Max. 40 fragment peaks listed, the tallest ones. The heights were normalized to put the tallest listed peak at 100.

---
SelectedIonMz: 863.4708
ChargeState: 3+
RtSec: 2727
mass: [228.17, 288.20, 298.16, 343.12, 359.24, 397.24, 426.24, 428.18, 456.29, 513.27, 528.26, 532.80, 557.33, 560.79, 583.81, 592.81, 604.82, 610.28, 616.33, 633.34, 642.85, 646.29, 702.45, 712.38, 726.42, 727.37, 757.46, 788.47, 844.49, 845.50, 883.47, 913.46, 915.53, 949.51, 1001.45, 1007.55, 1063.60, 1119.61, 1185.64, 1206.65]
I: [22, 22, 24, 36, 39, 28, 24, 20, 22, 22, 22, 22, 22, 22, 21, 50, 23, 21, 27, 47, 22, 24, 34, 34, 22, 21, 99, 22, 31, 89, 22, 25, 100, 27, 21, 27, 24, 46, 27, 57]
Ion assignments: 359.24 [y3], 757.46 [y7], 844.49 [y8], 915.53 [y9], 1119.61 [y11], 1206.65 [y12], 557.33 [b6], 1007.55 [y21-H2O++]
Best hit: ILAASTPAVSGDTVVSGFASGELVALR 90%
PTMs: none | Matched intensity: 32% | Bonds covered: 7 of 26 | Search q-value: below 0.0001 | Precursor neutral mass: 2587.391 Da | Stretches of unproven order: I1-T6, P7-V15, G17-F18, G21-V24, A25-R27

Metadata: The sample material stems from Caulobacter vibrioides NA1000. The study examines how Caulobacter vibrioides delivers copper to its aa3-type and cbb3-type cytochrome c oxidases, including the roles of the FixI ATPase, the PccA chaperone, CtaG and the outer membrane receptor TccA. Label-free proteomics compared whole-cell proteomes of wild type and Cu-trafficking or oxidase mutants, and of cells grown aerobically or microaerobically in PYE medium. The sample: strain: NA1000; material: whole cells. The peptides result from digestion with trypsin. Run on timsTOF Pro.